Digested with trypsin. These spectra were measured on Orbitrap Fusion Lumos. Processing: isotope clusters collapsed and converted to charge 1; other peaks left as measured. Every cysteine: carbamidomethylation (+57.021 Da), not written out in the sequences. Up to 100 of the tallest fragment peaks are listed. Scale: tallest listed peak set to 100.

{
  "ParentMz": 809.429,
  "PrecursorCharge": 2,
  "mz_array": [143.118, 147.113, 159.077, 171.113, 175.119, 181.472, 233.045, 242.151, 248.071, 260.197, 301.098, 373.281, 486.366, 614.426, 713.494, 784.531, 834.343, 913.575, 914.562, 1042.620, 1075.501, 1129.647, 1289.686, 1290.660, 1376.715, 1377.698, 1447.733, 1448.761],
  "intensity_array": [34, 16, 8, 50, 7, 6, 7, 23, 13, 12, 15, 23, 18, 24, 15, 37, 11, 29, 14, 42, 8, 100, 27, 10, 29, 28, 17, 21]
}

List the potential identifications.
AVASCSEEAVQILLK [confident]

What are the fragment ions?
143.118 = a2, 147.113 = y1, 159.077 = int AS, 171.113 = b2, 242.151 = b3, 248.071 = int SC, 260.197 = y2, 373.281 = y3, 486.366 = y4, 614.426 = y5, 713.494 = y6, 784.531 = y7, 834.343 = b8, 913.575 = y8, 1042.620 = y9, 1129.647 = y10, 1289.686 = y11, 1376.715 = y12, 1447.733 = y13